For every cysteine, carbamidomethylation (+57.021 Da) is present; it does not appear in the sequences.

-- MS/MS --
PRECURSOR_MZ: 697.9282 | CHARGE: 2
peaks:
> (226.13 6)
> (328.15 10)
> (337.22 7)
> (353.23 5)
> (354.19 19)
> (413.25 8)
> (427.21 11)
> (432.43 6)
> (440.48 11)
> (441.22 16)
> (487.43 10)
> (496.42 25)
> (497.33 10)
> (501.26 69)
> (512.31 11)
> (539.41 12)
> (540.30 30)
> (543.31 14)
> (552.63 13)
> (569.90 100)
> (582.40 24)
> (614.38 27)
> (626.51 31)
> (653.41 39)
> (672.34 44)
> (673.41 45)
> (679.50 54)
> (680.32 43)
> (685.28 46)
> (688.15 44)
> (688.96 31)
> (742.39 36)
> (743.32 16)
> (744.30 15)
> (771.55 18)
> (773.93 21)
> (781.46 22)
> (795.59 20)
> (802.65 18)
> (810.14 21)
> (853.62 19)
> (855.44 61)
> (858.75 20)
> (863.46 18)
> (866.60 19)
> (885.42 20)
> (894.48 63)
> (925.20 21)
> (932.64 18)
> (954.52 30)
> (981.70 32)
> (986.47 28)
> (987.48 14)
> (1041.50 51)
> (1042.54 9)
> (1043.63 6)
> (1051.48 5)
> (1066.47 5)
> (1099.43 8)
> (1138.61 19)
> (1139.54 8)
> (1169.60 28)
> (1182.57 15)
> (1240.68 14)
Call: VLDLVLQLFQAK[Label:13C(6)15N(2)] [0.99]
Elemental formula: C60[13C]6H111N13[15N]2O17; Calculated monoisotopic mass: 1393.8424 Da; Explained intensity: 38%; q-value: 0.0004; Measured neutral mass: 1393.842 Da; Order not fixed by the main ion series: V1-L2
Identified fragments:
  226.13 y2
  328.15 b3
  337.22 y3-NH3
  354.19 y3
  413.25 a4
  441.22 b4
  501.26 y4
  512.31 a5
  540.30 b5
  614.38 y5
  653.41 b6
  742.39 y6
  743.32 y6 M+1
  781.46 b7
  855.44 y7
  894.48 b8
  954.52 y8
  1041.50 b9
  1042.54 b9 M+1
  1169.60 b10
  1182.57 y10
  1240.68 b11

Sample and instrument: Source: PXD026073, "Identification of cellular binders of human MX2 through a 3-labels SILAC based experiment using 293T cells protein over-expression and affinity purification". The sample derives from Homo sapiens. Experimental condition: strain: 293T; material: cell lysate; extract: streptavidin affinity purification. Digestion of the proteins employed trypsin. What were the spectra measured on? LTQ Orbitrap Velos. Fragment tolerance: 0.5 m/z.